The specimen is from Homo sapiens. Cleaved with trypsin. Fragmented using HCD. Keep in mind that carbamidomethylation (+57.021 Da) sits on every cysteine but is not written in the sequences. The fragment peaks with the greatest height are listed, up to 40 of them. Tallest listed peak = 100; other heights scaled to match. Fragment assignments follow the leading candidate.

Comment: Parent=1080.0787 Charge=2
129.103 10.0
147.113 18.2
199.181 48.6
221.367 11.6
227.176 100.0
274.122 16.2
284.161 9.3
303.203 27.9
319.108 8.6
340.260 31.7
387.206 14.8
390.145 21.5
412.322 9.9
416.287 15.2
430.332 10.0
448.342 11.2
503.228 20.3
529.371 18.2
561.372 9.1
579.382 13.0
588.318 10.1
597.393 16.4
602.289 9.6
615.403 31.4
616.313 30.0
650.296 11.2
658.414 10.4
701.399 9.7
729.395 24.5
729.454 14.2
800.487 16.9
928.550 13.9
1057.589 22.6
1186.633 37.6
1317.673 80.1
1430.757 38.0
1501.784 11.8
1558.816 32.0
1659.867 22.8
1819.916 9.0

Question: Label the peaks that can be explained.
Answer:
147.113,y1 +K
303.203,y3 +GV
416.287,y4 +L
529.371,y5 +L
658.414,y6 +E
729.454,y7 +A
800.487,y8 +A
928.550,y9 +Q
1057.589,y10 +E
1186.633,y11 +E
1317.673,y12 +M
1430.757,y13 +I
1501.784,y14 +A
1558.816,y15 +G
1659.867,y16 +T
227.176,b2 +IL
340.260,b3 +L
729.395,b7
129.103,y1-18
199.181,a2
701.399,a7
274.122,int LC
319.108,int CTG
387.206,int LLC
390.145,int CTGA

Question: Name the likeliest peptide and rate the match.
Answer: ILLCTGAIMEEQAAELLGVK
Conf.: confident, 99%

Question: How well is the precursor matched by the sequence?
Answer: Theoretical m/z = 1080.0762, thus error = +2.4 ppm.

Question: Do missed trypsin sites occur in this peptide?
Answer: Zero missed sites.